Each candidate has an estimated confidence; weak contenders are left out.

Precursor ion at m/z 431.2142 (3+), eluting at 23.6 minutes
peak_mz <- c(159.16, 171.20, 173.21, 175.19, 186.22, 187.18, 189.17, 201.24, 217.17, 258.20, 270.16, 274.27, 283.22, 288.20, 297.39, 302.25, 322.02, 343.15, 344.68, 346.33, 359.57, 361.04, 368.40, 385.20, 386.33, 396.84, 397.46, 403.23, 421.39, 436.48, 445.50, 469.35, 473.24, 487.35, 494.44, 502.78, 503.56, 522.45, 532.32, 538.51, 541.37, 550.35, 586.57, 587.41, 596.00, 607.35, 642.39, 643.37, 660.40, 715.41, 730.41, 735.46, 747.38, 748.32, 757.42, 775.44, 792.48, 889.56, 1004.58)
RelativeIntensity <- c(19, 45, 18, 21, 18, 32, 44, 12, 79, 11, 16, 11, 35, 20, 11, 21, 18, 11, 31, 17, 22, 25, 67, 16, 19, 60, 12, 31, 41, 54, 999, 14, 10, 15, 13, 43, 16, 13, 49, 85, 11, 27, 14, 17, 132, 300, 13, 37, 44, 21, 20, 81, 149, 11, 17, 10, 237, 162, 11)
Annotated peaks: y(1) at 175.19; a(2) at 189.17; b(2) at 217.17; b(3) at 288.20; y(6)²⁺ at 368.40; y(7)²⁺ at 396.84; b(4) at 403.23; y(3) at 421.39; y(8)²⁺ at 445.50; y(9)²⁺ at 502.78; y(4)-H2O at 532.32; y(10)²⁺ at 538.51; y(4) at 550.35; y(11)²⁺ at 596.00; y(5) at 607.35; y(6) at 735.46; y(7) at 792.48; y(8) at 889.56; y(9) at 1004.58
Leading candidate: TDADPGKGEFVR - 99%
Mods: none; Mass error: +0.3 ppm; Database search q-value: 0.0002; Precursor neutral mass: 1290.621 Da; Order not fixed by the main ion series: F10-V11

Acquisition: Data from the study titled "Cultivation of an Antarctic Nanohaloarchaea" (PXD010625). The sample: run type: fraction series; organism: Candidatus Nanohaloarchaeum antarcticus with Halorubrum lacusprofundi (enrichment co-culture); material: cells (whole cell protein extract); extract: SDS-PAGE gel slice, in-gel trypsin digest; fraction: gel slice 95-175 kDa. The enzyme used for digestion was trypsin. Instrument of acquisition: Orbitrap Fusion Lumos. Fragment m/z values are accurate only to about 0.5.